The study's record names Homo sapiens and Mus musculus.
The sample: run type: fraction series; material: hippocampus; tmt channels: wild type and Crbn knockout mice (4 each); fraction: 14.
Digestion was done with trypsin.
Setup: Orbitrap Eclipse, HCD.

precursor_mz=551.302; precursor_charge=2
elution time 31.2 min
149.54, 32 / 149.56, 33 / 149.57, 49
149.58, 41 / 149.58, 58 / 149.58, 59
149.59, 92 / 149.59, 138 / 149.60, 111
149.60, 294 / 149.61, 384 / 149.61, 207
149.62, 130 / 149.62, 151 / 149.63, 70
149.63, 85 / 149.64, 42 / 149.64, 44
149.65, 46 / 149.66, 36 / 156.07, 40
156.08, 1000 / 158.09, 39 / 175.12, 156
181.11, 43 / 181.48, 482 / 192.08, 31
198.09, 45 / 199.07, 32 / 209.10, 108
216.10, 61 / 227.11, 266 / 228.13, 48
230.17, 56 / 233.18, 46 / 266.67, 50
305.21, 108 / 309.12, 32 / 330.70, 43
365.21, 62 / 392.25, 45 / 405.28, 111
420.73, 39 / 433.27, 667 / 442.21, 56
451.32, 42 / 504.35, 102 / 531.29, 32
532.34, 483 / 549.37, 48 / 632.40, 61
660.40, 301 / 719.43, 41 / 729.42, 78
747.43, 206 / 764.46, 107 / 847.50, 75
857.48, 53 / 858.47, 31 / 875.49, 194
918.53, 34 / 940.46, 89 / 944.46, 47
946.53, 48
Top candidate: (+304.21)-QVQSQAH
Conf.: very high
Modified residues: a TMTpro tag on the N-terminus; Monoisotopic mass: 1100.5899 Da; Explained intensity: 53%; Cleavage: one end was not made by the enzyme; Stretches of unproven order: none
Peak labels: 156.08: y1+, 227.11: y2+, 442.21: y4+, 433.27: b1+, 532.34: b2+, 660.40: b3+, 747.43: b4+, 875.49: b5+, 946.53: b6+, 209.10: y2-H2O+, 729.42: b4-H2O+, 857.48: b5-H2O+, 858.47: b5-NH3+, 405.28: a1+, 504.35: a2+, 632.40: a3+, 719.43: a4+, 847.50: a5+, 918.53: a6+, 198.09: int(QS-H2O), 216.10: int(QS), 228.13: int(VQ), 305.21: cleaved tag